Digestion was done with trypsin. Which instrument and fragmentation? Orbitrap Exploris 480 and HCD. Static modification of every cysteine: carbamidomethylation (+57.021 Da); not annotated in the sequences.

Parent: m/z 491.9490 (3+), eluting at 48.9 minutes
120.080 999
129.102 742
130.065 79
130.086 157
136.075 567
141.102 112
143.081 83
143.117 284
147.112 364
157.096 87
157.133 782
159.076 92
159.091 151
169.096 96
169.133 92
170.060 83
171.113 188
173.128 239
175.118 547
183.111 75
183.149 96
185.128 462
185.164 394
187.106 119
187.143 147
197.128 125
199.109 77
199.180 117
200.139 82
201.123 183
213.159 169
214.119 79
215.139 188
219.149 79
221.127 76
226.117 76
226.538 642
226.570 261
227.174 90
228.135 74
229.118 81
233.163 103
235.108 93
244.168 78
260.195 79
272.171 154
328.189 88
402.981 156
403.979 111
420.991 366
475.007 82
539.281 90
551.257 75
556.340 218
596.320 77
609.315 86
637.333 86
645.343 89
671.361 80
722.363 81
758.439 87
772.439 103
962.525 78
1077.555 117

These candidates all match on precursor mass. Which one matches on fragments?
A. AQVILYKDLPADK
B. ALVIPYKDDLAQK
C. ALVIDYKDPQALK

Answer: C
Matched b and y ions per candidate: 1 for A, 4 for B and 8 for C.

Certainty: near certain, 99%
Peaks accounted for:
ion	m/z
y1-H2O	129.10
y1-NH3	130.09
imm(Y)	136.08
y1	147.11
a2	157.13
b2	185.13
y2	260.20
y9^2	539.28
y5	556.34
y6	671.36
y8	962.53
y9	1077.56